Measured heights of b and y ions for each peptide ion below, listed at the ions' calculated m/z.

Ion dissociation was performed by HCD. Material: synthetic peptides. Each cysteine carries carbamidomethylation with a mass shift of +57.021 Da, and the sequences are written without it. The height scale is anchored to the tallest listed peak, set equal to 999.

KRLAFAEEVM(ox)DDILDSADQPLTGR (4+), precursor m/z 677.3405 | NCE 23
pic 543.325 / 999 <y5>
pic 767.882 / 400 <b13++>
pic 272.166 / 380 <y5++>
pic 881.938 / 280 <b15++>
pic 824.424 / 250 <b14++>
pic 960.972 / 230 <b17++>
pic 925.454 / 180 <b16++>
pic 786.410 / 170 <y7>
pic 1018.486 / 170 <b18++>
pic 1082.515 / 160 <b19++>
pic 711.340 / 150 <b12++>
pic 671.383 / 130 <y6>
pic 333.188 / 100 <y3>
pic 446.272 / 90 <y4>
pic 617.305 / 80 <b16+++>
pic 232.140 / 60 <y2>
pic 679.326 / 60 <b18+++>
pic 549.952 / 50 <b14+++>
pic 588.294 / 40 <b15+++>
pic 596.313 / 40 <b10++>
pic 944.480 / 40 <y9>
pic 1059.506 / 40 <y10>
pic 175.119 / 30 <y1>
pic 336.195 / 30 <y6++>
pic 393.709 / 30 <y7++>
pic 474.562 / 30 <b12+++>
pic 522.795 / 30 <b9++>
pic 857.448 / 30 <y8>
pic 472.743 / 20 <y9++>
pic 473.261 / 20 <b8++>
pic 722.012 / 20 <b19+++>
pic 945.515 / 20 <b8>
pic 429.227 / 10 <y8++>
pic 530.257 / 10 <y10++>
pic 586.799 / 10 <y11++>

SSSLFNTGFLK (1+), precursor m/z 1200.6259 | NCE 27
pic 679.377 / 999 <y6>
pic 565.334 / 879 <y5>
pic 464.287 / 809 <y4>
pic 826.446 / 679 <y7>
pic 941.436 / 400 <b9>
pic 1026.562 / 340 <y9>
pic 1054.520 / 310 <b10>
pic 737.346 / 210 <b7>
pic 794.368 / 180 <b8>
pic 407.265 / 150 <y3>
pic 939.530 / 150 <y8>
pic 522.256 / 140 <b5>
pic 636.299 / 90 <b6>
pic 375.187 / 70 <b4>
pic 260.197 / 60 <y2>

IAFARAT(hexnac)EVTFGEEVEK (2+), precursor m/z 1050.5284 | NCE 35
pic 276.155 / 999 <y2>
pic 147.113 / 759 <y1>
pic 375.224 / 649 <y3>
pic 690.330 / 500 <y6>
pic 938.447 / 480 <y8>
pic 504.266 / 450 <y4>
pic 559.335 / 320 <b5>
pic 837.399 / 280 <y7>
pic 185.128 / 240 <b2>
pic 1768.860 / 120 <y14>
pic 1037.515 / 100 <y9>
pic 630.372 / 70 <b6>

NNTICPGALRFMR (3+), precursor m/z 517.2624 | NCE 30
pic 554.281 / 999 <y9++>
pic 610.823 / 699 <y10++>
pic 661.347 / 699 <y11++>
pic 474.266 / 659 <y8++>
pic 229.093 / 200 <b2>
pic 718.368 / 80 <y12++>
pic 175.119 / 70 <y1>
pic 330.141 / 50 <b3>
pic 425.739 / 40 <y7++>
pic 947.524 / 10 <y8>

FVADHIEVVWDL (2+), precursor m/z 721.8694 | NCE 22
pic 1010.531 / 999 <y8>
pic 433.208 / 460 <y3>
pic 911.462 / 430 <b8>
pic 247.129 / 420 <y2>
pic 656.322 / 230 <b11++>
pic 1196.595 / 230 <y10>
pic 598.809 / 130 <b10++>
pic 532.277 / 100 <y4>
pic 812.394 / 100 <b7>
pic 1311.637 / 80 <b11>
pic 505.769 / 60 <y8++>
pic 132.102 / 50 <y1>
pic 683.351 / 50 <b6>
pic 456.235 / 30 <b8++>
pic 570.267 / 20 <b5>
pic 631.345 / 20 <y5>
pic 1125.557 / 10 <y9>

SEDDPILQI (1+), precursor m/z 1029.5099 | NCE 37
pic 217.082 / 999 <b2>
pic 447.136 / 949 <b4>
pic 544.189 / 609 <b5>
pic 332.109 / 410 <b3>
pic 657.273 / 370 <b6>
pic 260.160 / 160 <y2>
pic 770.357 / 130 <b7>
pic 373.245 / 60 <y3>

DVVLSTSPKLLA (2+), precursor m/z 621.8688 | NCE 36
pic 215.103 / 999 <b2>
pic 314.171 / 470 <b3>
pic 541.371 / 310 <y5>
pic 816.483 / 150 <y8>
pic 929.567 / 100 <y9>
pic 1040.599 / 90 <b10>
pic 628.403 / 70 <y6>
pic 427.255 / 60 <b4>
pic 203.139 / 50 <y2>
pic 729.451 / 40 <y7>
pic 444.318 / 30 <y4>
pic 514.287 / 30 <b5>
pic 1028.635 / 30 <y10>

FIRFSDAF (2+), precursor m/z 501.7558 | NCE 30
pic 766.388 / 999 <b6>
pic 166.086 / 869 <y1>
pic 837.425 / 679 <b7>
pic 742.352 / 150 <y6>
pic 237.123 / 120 <y2>
pic 383.698 / 80 <b6++>
pic 417.261 / 60 <b3>
pic 651.361 / 50 <b5>
pic 855.436 / 40 <y7>
pic 419.216 / 30 <b7++>
pic 261.160 / 20 <b2>
pic 564.329 / 20 <b4>

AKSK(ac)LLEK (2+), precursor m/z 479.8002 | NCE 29
pic 759.461 / 999 <y6>
pic 444.282 / 300 <y7++>
pic 147.113 / 240 <y1>
pic 200.139 / 180 <b2>
pic 276.155 / 100 <y2>
pic 672.429 / 100 <y5>
pic 389.239 / 80 <y3>
pic 502.324 / 80 <y4>
pic 812.488 / 80 <b7>
pic 683.445 / 60 <b6>
pic 570.361 / 50 <b5>
pic 457.277 / 30 <b4>
pic 287.171 / 20 <b3>
pic 887.556 / 20 <y7>

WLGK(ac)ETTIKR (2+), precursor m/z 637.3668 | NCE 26
pic 974.563 / 999 <y8>
pic 487.785 / 500 <y8++>
pic 544.327 / 340 <y9++>
pic 747.436 / 260 <y6>
pic 300.171 / 210 <b2>
pic 618.393 / 130 <y5>
pic 1087.647 / 130 <y9>
pic 175.119 / 100 <y1>
pic 527.298 / 60 <b4>
pic 917.541 / 60 <y7>
pic 303.214 / 50 <y2>
pic 357.192 / 40 <b3>
pic 374.222 / 40 <y6++>
pic 416.298 / 40 <y3>
pic 459.274 / 30 <y7++>
pic 656.340 / 30 <b5>
pic 517.346 / 20 <y4>
pic 1099.615 / 20 <b9>
pic 971.520 / 10 <b8>